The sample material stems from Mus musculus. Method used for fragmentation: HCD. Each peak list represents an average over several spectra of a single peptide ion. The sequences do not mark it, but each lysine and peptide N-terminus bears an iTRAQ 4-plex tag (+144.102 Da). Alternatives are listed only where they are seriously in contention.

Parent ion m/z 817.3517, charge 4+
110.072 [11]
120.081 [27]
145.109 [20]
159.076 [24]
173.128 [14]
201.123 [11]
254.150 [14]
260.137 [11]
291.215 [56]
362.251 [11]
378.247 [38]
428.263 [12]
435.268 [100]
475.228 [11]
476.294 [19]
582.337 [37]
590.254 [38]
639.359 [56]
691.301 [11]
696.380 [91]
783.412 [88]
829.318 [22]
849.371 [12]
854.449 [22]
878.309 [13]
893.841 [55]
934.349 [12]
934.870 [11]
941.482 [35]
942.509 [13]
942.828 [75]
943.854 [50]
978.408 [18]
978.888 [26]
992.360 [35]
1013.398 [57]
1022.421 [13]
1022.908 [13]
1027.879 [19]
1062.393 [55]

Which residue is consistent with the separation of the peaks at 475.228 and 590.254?
Subtraction gives 115.026, which matches the residue mass of aspartate (D) (115.027).

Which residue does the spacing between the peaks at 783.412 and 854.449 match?
A residue mass of 71.037, that of alanine (A), matches the observed gap of 71.037.

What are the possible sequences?
DSQDTSAEQS[+79.9663]DHDDEVASLASASGGFGSK
Probability correct: 95%
Lower-ranked matches: DSQDTS[+79.9663]AEQSDHDDEVASLASASGGFGSK (5%)

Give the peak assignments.
- y3+, 435.268
- y6+, 696.380
- y7+, 783.412
- b15++, 942.828
- y5+, 639.359
- y1+, 291.215
- b18-H2O++, 1062.393
- b15-H3PO4++, 893.841
- y2+, 378.247
- b4+, 590.254
- y4+, 582.337
- b16++, 992.360
- y9+, 941.482
- immonium F, 120.081
- b17-H3PO4++, 978.888
- int(SA), 159.076
- y8+, 854.449
- b14-H3PO4++, 829.318
- cleaved tag, 145.109
- b17++, 1027.879
- b8+, 978.408
- int(SL-CO), 173.128
- b14++, 878.309
- b7+, 849.371
- b1+, 260.137
- b5+, 691.301
- int(SL), 201.123
- immonium H, 110.072
- b3+, 475.228

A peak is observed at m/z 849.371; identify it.
What appears at m/z 849.371 is b7+, namely the first 7 residues (DSQDTSA), charge 1+.